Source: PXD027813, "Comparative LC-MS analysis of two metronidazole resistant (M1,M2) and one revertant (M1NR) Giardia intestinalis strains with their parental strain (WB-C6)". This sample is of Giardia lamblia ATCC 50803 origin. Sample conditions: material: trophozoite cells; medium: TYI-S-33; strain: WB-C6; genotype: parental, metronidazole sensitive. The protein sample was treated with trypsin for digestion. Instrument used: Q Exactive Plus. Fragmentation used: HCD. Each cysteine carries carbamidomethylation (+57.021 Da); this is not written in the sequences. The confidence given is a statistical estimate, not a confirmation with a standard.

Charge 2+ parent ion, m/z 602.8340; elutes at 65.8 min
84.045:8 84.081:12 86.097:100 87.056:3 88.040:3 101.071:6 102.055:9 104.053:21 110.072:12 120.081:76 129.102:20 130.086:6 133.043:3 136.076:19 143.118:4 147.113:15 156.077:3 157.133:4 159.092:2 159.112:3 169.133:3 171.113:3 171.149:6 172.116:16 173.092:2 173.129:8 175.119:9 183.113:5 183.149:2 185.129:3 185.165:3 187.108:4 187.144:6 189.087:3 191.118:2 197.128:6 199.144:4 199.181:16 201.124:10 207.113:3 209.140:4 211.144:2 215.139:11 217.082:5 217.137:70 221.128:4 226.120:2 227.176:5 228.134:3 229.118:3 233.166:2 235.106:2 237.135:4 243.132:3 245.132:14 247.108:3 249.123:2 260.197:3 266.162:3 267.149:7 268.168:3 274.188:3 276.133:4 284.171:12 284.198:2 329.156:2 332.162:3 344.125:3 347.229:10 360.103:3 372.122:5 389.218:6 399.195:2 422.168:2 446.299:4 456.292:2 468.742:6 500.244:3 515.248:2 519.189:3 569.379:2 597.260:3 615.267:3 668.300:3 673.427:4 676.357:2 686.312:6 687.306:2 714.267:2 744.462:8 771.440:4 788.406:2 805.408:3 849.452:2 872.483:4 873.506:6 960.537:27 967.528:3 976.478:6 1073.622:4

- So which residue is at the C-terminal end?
  K (lysine).

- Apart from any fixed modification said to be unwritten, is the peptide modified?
  None.

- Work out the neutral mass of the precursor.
  1203.653 Da = 2 × (m/z − 1.00728).

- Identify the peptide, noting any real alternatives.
  MLSEANLVSIK (prob. 99%)

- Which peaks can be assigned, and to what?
  84.045 is Imm-E-H2O, 84.081 is Imm-K-NH3, 86.097 is Imm-L/I, 87.056 is Imm-N, 102.055 is Imm-E, 104.053 is Imm-M, 129.102 is y1-H2O, 130.086 is y1-NH3, 147.113 is y1, 217.137 is a2, 245.132 is b2, 260.197 is y2, 332.162 is b3, 347.229 is y3, 446.299 is y4, 673.427 is y6, 744.462 is y7, 873.506 is y8, 960.537 is y9, 1073.622 is y10

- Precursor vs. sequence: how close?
  Theoretical m/z 602.8339; mass error +0.1 ppm.

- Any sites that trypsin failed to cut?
  No site was missed.